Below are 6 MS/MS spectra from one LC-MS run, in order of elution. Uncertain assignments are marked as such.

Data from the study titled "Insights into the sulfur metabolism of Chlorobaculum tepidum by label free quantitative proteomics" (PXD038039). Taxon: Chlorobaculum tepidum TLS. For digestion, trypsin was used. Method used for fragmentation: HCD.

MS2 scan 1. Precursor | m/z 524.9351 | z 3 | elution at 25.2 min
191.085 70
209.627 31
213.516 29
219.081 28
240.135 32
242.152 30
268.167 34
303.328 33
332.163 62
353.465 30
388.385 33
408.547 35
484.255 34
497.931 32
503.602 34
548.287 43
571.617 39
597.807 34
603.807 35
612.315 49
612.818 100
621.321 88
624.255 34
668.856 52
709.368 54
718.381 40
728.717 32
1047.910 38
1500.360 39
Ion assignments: nothing assigned
Top hit: not identified
Precursor neutral mass: 1571.783 Da

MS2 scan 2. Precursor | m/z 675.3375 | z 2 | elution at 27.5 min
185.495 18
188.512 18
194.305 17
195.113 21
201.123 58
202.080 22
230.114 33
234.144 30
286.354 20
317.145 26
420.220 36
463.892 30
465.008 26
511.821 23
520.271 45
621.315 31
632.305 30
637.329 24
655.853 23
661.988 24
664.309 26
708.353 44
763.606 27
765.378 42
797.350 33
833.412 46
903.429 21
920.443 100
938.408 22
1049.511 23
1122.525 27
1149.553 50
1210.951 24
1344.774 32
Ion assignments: 420.22 y4; 833.41 y8; 920.44 y9 +S; 1149.55 y11 +TQ; 201.12 b2 +SI; 317.15 int. TQS
Top hit: SITQSGLNESSAR [probable]
Source protein: Type I restriction system specificity protein (hsdS-1, Q8KEK9); Residues: 283-295; Organism: Chlorobaculum tepidum; Precursor neutral mass: 1348.660 Da; Residues the ladder does not order: S1-I2, T3-Q4, G6-E9, S10-R13

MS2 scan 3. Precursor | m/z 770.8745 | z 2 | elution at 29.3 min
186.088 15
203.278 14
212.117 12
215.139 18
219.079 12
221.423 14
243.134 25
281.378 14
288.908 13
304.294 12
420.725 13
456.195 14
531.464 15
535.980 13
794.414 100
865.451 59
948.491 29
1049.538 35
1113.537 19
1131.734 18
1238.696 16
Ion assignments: nothing assigned
Top hit: no confident match
Precursor neutral mass: 1539.734 Da

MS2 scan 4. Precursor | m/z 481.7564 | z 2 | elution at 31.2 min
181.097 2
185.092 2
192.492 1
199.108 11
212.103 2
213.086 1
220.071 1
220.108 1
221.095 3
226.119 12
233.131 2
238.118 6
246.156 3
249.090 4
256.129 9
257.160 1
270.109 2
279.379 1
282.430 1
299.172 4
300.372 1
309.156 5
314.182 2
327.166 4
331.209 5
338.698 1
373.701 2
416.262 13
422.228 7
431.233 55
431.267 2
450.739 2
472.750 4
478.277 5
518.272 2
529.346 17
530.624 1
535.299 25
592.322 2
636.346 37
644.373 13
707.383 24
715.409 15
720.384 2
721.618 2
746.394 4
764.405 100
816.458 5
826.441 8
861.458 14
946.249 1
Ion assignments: 331.21 y3 +GVR; 478.28 y4 +F; 535.30 y5 +G; 636.35 y6 +T; 707.38 y7 +A; 764.41 y8 +G; 861.46 y9 +P; 431.23 y9^2; 199.11 b2 +TP; 256.13 b3 +G; 327.17 b4 +A; 257.16 y2-NH3; 314.18 y3-NH3; 518.27 y5-NH3; 746.39 y8-H2O; 373.70 y8-H2O^2; 422.23 y9-H2O^2; 181.10 b2-H2O; 238.12 b3-H2O; 309.16 b4-H2O; 299.17 a4; 472.75 precursor-H2O^2; 226.12 int. PGA
Top hit: TPGATGFGVR [confident]
Source protein: Probable cytosol aminopeptidase (pepA, Q8KD74); Residues: 485-494; Organism: Chlorobaculum tepidum; Precursor neutral mass: 961.498 Da; Residues the ladder does not order: G8-R10
Further peaks fit a co-eluting peptide: M(+15.99)TADLGIAR (2+), giving 246.16 y2; 249.09 b2; 416.26 y4; 529.35 y5; 644.37 y6; 715.41 y7; 816.46 y8

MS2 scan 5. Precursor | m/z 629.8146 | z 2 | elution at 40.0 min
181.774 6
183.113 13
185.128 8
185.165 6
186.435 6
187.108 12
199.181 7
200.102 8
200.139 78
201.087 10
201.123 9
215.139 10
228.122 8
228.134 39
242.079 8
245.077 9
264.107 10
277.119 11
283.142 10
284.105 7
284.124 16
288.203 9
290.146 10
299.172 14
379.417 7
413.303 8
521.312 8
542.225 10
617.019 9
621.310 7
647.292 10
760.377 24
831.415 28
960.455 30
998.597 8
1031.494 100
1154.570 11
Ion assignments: nothing assigned
Top hit: unidentified
Precursor neutral mass: 1257.615 Da

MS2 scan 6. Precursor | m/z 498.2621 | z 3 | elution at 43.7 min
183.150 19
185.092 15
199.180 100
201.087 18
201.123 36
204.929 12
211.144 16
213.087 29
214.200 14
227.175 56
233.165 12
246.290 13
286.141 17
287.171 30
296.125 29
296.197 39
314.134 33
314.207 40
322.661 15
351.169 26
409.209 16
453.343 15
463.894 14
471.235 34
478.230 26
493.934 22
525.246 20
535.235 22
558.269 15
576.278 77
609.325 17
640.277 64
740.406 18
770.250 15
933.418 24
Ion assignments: nothing assigned
Top hit: none found
Precursor neutral mass: 1491.764 Da